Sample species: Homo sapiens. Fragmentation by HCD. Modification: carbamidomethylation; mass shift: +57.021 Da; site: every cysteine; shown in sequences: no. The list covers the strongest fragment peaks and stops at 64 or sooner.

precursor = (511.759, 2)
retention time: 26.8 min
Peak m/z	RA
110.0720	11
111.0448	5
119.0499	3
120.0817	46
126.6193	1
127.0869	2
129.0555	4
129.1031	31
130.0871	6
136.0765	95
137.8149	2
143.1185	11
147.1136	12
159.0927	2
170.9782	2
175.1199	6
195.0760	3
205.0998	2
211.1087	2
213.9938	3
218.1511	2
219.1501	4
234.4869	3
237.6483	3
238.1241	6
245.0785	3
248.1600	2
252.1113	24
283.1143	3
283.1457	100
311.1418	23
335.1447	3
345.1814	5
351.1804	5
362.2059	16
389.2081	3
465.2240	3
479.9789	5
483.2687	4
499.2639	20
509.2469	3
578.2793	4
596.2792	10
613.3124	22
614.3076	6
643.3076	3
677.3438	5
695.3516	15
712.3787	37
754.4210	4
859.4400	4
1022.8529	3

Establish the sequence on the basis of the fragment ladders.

The precursor m/z of 511.759 at charge 2+ translates to a neutral mass of 1021.503 Da.

In the y series, reading runs from the C-terminus and begins at water plus a proton (19.018):
y1 147.1136: +128.0958 = K
y2 248.1600: +101.0464 = T
y3 362.2059: +114.0459 = N
y4 499.2639: +137.0580 = H
y5 613.3124: +114.0485 = N
y6 712.3787: +99.0663 = V
y7 859.4400: +147.0613 = F
Beyond the last y ion, up to the whole peptide (MH+): 163.07 = Y

Record: peptide YFVNHNTK, matched; mass 1021.498 Da, calculated.

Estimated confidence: 0.99
Assigned peaks:
110.0720  imm(H)
120.0817  imm(F)
129.1031  y1-H2O
130.0871  y1-NH3
136.0765  imm(Y)
147.1136  y1
248.1600  y2
252.1113  int NH
283.1457  a2
311.1418  b2
345.1814  y3-NH3
351.1804  int VNH
362.2059  y3
465.2240  int VNHN
499.2639  y4
596.2792  y5-NH3
613.3124  y5
643.3076  b5-H2O
695.3516  y6-NH3
712.3787  y6
859.4400  y7